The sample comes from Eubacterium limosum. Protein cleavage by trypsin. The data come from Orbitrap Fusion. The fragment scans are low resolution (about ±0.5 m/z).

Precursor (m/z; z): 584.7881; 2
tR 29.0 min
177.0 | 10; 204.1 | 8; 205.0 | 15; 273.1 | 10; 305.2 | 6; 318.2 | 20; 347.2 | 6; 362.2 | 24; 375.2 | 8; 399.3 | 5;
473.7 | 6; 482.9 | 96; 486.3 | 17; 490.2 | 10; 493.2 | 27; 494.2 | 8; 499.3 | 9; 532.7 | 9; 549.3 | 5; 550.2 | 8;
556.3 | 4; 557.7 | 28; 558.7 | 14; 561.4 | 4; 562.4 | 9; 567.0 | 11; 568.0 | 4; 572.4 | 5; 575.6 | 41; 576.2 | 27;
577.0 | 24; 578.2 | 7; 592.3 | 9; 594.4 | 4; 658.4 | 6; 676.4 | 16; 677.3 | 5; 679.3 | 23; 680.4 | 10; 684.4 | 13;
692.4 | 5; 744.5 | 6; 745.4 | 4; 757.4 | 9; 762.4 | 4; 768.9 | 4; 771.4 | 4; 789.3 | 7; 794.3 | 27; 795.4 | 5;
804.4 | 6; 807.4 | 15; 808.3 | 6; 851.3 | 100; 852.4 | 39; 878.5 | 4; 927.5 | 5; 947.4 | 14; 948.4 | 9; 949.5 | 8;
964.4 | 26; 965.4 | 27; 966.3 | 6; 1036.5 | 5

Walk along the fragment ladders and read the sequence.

Since the precursor at m/z 584.7881 has charge 2+, its neutral mass is 1167.562 Da.

Reading the y ions from the C-terminus, with water plus a proton (19.018) as the start:
y2 204.1: +185.1 = a gap, perhaps A + N, or G + K/Q
y3 305.2: +101.1 = T
y4 362.2: +57.0 = G
y5 493.2: +131.0 = M
y6 592.3: +99.1 = V
y7 679.3: +87.0 = S
y8 794.3: +115.0 = D
y9 851.3: +57.0 = G
y10 964.4: +113.1 = L/I
Subtracting the last y ion from MH+: 204.2 = a gap, perhaps F + G, or G + M(+15.99)

Beginning at a proton (1.007), read the b ions from the N-terminus:
b2 205.0: +204.0 = a gap, perhaps F + G, or G + M(+15.99)
b3 318.2: +113.2 = L/I
b4 375.2: +57.0 = G
b5 490.2: +115.0 = D
b(n) 676.4: +186.2 = a gap, perhaps W, or A + D, or E + G, or S + V
b(n) 807.4: +131.0 = M
b(n) 965.4: +158.0 = a gap, perhaps A + S, or G + T
Last b ion to whole peptide (MH+, less water): 185.2 = a gap, perhaps A + N, or G + K/Q

These singly charged ions give only part of the sequence: [gap 204.0]LGDSVMGT[gap 185.1]. L = Leu or Ile.

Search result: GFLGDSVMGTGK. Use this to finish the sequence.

GF weighs 204.090, for the gap of 204.0.
GK weighs 185.116, for the gap of 185.1.
Calculated mass 1167.559 Da; observed 1167.562 Da.

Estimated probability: 0.99
Matched peaks: 204.1 [y2]; 305.2 [y3]; 362.2 [y4]; 493.2 [y5]; 592.3 [y6]; 679.3 [y7]; 794.3 [y8]; 851.3 [y9]; 964.4 [y10]; 482.9 [y10²⁺]; 556.3 [y11²⁺]; 205.0 [b2]; 318.2 [b3]; 375.2 [b4]; 490.2 [b5]; 676.4 [b7]; 807.4 [b8]; 965.4 [b10]; 658.4 [b7-H2O]; 789.3 [b8-H2O]; 177.0 [a2]; 347.2 [a4]; 549.3 [a6]; 947.4 [b10-H2O or y10-NH3]; 575.6 [precursor-H2O²⁺]; 494.2 [y5 M+1]; 677.3 [b7 M+1]; 680.4 [y7 M+1]; 795.4 [y8 M+1]; 808.3 [b8 M+1]; 852.4 [y9 M+1]; 966.3 [b10 M+1]